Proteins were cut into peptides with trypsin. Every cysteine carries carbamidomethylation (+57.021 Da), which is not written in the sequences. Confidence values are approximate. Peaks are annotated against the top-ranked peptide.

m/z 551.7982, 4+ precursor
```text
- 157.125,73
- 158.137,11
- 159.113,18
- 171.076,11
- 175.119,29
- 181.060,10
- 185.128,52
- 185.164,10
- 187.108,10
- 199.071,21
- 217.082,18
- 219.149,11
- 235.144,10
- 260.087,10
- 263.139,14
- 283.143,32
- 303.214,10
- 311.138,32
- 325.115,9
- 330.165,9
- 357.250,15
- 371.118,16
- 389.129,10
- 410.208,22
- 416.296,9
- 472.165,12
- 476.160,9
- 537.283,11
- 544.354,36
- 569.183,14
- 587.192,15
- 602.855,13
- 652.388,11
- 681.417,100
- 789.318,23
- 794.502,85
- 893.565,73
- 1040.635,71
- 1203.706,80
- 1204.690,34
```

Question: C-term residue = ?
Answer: The residue is arginine (R).

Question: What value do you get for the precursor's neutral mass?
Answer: Multiplying (m/z − 1.00728) by 4 gives a neutral mass of 2203.164 Da.

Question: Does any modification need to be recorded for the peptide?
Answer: No modifications to list.

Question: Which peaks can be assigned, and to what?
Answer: 175.12 is y1; 303.21 is y2; 416.30 is y3; 544.35 is y4; 681.42 is y5; 794.50 is y6; 893.57 is y7; 1040.64 is y8; 1203.71 is y9; 185.13 is b2; 789.32 is b8; 199.07 is int. ES-H2O; 217.08 is int. ES; 235.14 is int. VY-CO; 260.09 is int. SGD; 263.14 is int. VY; 283.14 is int. YF-CO; 311.14 is int. YF; 330.17 is int. IES; 389.13 is int. ESGD; 410.21 is int. VYF

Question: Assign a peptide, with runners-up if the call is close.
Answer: AIESGDTDLVYFVLHQLKR (0.99)